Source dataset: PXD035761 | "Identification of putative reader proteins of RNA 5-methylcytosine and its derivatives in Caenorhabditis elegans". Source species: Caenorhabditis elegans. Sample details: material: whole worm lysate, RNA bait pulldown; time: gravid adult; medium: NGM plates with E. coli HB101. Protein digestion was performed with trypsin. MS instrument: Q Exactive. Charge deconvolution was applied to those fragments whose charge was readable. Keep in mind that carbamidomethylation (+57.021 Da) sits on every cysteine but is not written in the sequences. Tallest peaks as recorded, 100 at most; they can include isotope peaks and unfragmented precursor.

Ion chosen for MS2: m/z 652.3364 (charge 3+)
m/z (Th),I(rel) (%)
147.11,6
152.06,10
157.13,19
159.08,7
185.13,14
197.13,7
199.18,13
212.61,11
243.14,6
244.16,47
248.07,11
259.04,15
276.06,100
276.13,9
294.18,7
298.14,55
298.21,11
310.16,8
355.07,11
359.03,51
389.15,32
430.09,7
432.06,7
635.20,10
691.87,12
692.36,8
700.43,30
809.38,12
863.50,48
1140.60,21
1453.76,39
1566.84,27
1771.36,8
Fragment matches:
| m/z | ion |
|---|---|
| 147.11 | y1 |
| 157.13 | internal LA-CO |
| 185.13 | internal LA |
| 244.16 | y2 |
| 248.07 | a2 |
| 276.06 | b2 |
| 298.21 | internal LLA |
| 389.15 | b3 |
| 691.87 | y11 2+ |
| 700.43 | y6 |
| 863.50 | y7 |
| 1140.60 | y9 |
| 1453.76 | y12 |
| 1566.84 | y13 |
Likeliest peptide: DCLLALENYYTLNKPK (0.99)
Modifications: only the fixed ones; Error: +0.2 ppm; Explained intensity: 62%; Protein match: DUF4806 domain-containing protein (C28C12.12, Q95QT5); Location: 290-305; Protein's organism: Caenorhabditis elegans; Measured neutral mass: 1953.987 Da; Residues whose order the peaks leave open: D1-C2, L6-E7, N8-Y9, T11-K14